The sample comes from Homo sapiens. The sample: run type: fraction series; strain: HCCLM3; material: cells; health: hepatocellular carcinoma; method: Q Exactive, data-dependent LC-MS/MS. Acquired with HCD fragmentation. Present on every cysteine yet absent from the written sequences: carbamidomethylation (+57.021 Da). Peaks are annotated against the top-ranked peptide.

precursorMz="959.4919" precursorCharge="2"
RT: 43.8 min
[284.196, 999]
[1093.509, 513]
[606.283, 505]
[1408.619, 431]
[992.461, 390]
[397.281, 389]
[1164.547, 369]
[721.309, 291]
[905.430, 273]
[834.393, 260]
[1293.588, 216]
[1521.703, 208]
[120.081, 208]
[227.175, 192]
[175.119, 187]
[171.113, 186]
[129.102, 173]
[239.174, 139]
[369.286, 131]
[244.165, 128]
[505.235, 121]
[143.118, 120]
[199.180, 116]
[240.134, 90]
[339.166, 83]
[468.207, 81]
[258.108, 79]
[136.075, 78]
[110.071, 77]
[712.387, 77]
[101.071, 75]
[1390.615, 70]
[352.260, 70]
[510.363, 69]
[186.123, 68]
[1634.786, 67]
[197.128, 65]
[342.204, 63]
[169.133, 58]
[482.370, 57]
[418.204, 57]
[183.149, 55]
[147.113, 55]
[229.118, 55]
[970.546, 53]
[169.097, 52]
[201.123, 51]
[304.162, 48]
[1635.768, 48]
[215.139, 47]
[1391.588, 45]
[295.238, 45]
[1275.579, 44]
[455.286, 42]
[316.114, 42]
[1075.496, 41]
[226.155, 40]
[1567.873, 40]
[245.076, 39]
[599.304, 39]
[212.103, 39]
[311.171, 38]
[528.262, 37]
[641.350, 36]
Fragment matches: 175.119 -> y1, 304.162 -> y2, 418.204 -> y3, 505.235 -> y4, 606.283 -> y5, 721.309 -> y6, 834.393 -> y7, 905.430 -> y8, 992.461 -> y9, 1093.509 -> y10, 1164.547 -> y11, 1293.588 -> y12, 1408.619 -> y13, 1521.703 -> y14, 1634.786 -> y15, 171.113 -> b2, 284.196 -> b3, 397.281 -> b4, 510.363 -> b5, 1075.496 -> y10-H2O, 1275.579 -> y12-H2O, 1390.615 -> y13-H2O, 1391.588 -> y13-NH3, 143.118 -> a2, 369.286 -> a4, 482.370 -> a5, 199.180 -> internal II-CO, 201.123 -> internal LD-CO, 227.175 -> internal II, 229.118 -> internal LD, 245.076 -> internal DE, 316.114 -> internal DEA, 342.204 -> internal LLD, 455.286 -> internal ILLD
Shortlist:
#1 GIILLDEATSALDTSNER (0.99)
Modified residues: none
Molecular formula: C80H136N22O32
Monoisotopic mass: 1916.9691 Da
Matched intensity: 75%
Bonds covered: 16 of 17
Protein match: ATP-binding cassette sub-family B member 6 (ABCB6, Q9NP58)
Order taken from the database: G1-I2